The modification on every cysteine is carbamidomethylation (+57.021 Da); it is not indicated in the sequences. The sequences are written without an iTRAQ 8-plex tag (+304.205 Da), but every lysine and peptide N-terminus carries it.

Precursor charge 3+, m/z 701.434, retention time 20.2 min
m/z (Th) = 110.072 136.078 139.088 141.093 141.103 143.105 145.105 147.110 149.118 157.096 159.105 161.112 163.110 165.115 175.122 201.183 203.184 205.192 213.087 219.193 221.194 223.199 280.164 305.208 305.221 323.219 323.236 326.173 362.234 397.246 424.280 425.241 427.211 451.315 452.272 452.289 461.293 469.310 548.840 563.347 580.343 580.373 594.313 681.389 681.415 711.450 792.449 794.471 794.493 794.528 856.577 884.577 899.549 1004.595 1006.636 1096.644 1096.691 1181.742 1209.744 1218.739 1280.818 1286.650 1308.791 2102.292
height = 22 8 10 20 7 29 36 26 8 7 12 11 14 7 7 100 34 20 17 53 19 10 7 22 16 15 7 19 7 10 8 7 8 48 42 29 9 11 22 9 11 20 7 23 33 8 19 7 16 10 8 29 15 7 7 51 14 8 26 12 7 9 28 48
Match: FKPDLVITEK
Match probability: 0.99
Lower-ranked matches: -
Formula: C77[13C]21H164N21[15N]3O25
Backbone bonds with an ion: 7 of 9
Neutral mass: 2101.280 Da
Order taken from the database: P3-D4, T8-E9
Fragment ions: 326.173: int(PDL) | 424.280: a1 | 425.241: int(PDLV) | 451.315: y1 | 452.289: b1 | 548.840: b4++ | 681.415: y3 | 711.450: b7++ | 794.493: y4 | 856.577: a2 | 884.577: b2 | 1006.636: y6 | 1096.644: b4 | 1181.742: a5 | 1209.744: b5 | 1218.739: y8 | 1280.818: a6 | 1308.791: b6 | 2102.292: precursor

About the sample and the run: Sample: Arachis hypogaea. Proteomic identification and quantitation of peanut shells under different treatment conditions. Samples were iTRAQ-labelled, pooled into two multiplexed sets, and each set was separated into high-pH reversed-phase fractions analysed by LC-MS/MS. Recorded for this sample: run type: fraction series; material: shell; extract: high-pH reversed-phase peptide fraction; itraq channels: mixed treatment conditions. Digestion protease: trypsin. MS used: TripleTOF 5600.